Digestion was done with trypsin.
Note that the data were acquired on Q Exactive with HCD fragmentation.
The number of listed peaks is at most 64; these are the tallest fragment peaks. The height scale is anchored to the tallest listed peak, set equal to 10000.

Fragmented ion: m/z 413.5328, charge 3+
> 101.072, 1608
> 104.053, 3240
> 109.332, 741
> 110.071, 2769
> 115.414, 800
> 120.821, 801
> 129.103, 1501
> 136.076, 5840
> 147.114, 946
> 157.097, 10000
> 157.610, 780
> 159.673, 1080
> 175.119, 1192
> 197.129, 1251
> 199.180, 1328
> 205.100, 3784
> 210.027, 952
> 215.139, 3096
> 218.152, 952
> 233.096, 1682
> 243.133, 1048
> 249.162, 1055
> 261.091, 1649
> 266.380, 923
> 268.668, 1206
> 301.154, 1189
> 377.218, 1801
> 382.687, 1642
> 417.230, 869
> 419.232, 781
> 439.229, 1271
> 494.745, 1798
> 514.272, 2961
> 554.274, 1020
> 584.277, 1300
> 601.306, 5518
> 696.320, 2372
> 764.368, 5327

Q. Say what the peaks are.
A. y1 at 175.12 | y3 at 377.22 | y4 at 514.27 | y5 at 601.31 | y5++ at 301.15 | y6 at 764.37 | y6++ at 382.69 | y7++ at 439.23 | b2 at 233.10 | y5-NH3 at 584.28 | y8-H2O++ at 494.75 | a2 at 205.10 | int. EL-CO at 215.14 | int. EL at 243.13 | int. ME at 261.09 | immonium M at 104.05 | immonium H at 110.07 | immonium Y at 136.08

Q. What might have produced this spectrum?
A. TMELYSHTTR
Estimated probability: 0.99

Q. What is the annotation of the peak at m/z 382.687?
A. The peak at m/z 382.687 is y6++: the last 6 residues (YSHTTR), charge 2+.

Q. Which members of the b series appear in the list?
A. b2.

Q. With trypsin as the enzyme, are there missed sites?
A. The peptide contains none.